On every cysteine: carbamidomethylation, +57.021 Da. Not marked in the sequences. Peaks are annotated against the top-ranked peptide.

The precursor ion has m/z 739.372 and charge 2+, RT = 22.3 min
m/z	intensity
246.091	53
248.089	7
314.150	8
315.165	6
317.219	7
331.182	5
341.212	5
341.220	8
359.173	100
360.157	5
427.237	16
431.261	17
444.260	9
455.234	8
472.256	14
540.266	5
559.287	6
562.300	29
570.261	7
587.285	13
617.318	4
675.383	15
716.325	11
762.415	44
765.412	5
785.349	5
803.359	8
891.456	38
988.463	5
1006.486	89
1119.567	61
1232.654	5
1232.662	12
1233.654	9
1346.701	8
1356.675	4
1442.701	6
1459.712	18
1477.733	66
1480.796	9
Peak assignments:
317.22  y3
431.26  y4
562.30  y5
675.38  y6
762.42  y7
891.46  y8
1006.49  y9
1119.57  y10
1232.65  y11
1346.70  y12
246.09  b2
359.17  b3
472.26  b4
587.29  b5
716.33  b6
803.36  b7
988.46  y9-H2O
455.23  b4-NH3
570.26  b5-NH3
785.35  b7-H2O
331.18  a3
444.26  a4
559.29  a5
1477.73  p
341.22  internal NIL
Peptide call: MNILDESLMNAVK
P(correct): 0.99
Alternative assignments: none found
Calculated mass: 1476.7316 Da; Bonds covered: 10 of 12

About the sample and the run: The sample originates from Akkermansia muciniphila ATCC BAA-835. Experimental condition: strain: ATCC BAA-835; treatment: monoculture; medium: BHI base medium; material: cell pellet; time: 24 h. The proteins were cleaved with trypsin. Measurements were performed with timsTOF Pro as the instrument.